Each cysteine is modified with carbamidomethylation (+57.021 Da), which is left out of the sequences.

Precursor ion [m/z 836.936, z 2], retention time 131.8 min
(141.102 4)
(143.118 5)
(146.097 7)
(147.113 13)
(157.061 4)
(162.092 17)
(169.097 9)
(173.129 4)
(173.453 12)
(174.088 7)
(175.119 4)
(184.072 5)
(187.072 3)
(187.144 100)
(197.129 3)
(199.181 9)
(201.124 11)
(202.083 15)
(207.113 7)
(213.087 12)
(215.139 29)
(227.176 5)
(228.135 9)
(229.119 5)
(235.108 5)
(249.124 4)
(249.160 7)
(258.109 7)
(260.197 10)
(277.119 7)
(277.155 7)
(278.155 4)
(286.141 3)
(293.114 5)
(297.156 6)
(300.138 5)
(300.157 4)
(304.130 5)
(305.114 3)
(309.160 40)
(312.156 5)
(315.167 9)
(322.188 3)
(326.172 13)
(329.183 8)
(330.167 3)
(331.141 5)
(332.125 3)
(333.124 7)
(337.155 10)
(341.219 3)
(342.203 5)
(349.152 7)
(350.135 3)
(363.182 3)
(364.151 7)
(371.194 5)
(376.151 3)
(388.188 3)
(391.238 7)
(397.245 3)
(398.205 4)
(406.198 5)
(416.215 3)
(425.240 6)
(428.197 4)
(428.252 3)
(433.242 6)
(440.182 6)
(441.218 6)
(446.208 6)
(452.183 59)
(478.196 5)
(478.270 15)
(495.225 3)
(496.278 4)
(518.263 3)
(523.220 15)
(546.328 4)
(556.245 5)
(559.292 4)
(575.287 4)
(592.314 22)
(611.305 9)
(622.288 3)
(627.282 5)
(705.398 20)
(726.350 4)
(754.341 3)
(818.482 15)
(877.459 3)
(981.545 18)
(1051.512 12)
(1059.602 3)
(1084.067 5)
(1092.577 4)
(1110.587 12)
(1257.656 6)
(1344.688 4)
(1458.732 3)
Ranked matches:
#1 TLNSFEYLLNSMIK: medium, 70%
#2 TLNSFEYILNSMIK: very low, 25%
I/L variants: identical fragment masses.
Neutral mass: 1671.857 Da
Annotated peaks, assuming the first: y(1)+ at 147.11, a(2)+ at 187.14, b(2)-H2O+ at 197.13, b(2)+ at 215.14, y(2)+ at 260.20, int(LNS-H2O) at 297.16, b(3)-NH3+ at 312.16, int(LNS) at 315.17, b(3)+ at 329.18, int(NSF-H2O) at 331.14, int(NSM) at 333.12, int(LLN) at 341.22, int(NSF) at 349.15, int(SFE) at 364.15, int(EYL-H2O) at 388.19, y(3)+ at 391.24, b(4)-H2O+ at 398.21, int(EYL) at 406.20, b(4)+ at 416.22, int(LLNS) at 428.25, int(FEY) at 440.18, int(LNSM) at 446.21, int(NSFE) at 478.20, y(4)+ at 478.27, y(5)-NH3+ at 575.29, y(5)+ at 592.31, y(6)+ at 705.40, y(7)+ at 818.48, y(8)+ at 981.55, y(9)-H2O+ at 1092.58, y(9)+ at 1110.59, y(10)+ at 1257.66, y(11)+ at 1344.69, y(12)+ at 1458.73

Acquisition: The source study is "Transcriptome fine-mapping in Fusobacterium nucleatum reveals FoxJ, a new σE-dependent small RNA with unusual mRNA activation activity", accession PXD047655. The sample was taken from Fusobacterium nucleatum subsp. nucleatum ATCC 23726. Digested with trypsin. Measured on Orbitrap Fusion (HCD).